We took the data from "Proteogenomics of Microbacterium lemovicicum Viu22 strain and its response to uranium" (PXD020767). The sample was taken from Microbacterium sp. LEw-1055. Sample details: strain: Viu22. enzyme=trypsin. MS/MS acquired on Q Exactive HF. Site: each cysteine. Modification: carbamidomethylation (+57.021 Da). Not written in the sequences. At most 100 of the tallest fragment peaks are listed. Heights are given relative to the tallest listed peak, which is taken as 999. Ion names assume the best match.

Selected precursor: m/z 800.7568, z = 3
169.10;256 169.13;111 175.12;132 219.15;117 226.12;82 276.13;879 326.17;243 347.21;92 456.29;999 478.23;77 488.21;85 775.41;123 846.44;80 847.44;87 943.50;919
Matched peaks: [(175.12, "y1 +R"), (456.29, "y4 +PLA"), (775.41, "y7 +GFD"), (846.44, "y8 +A"), (943.50, "y9 +P"), (276.13, "b3 +GAF"), (169.10, "int. PA"), (226.12, "int. PAG"), (326.17, "int. PVE"), (488.21, "int. PAGFD")]
Call: GAFVPVESTVAGVGSVPAGFDPLAR (prob. 90%)
Molecular formula: C109H170N28O33; Theoretical neutral mass: 2399.2485 Da; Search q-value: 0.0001; Neutral mass: 2399.249 Da; Order not fixed by the main ion series: G1-F3, V4-V16, G19-D21, P22-A24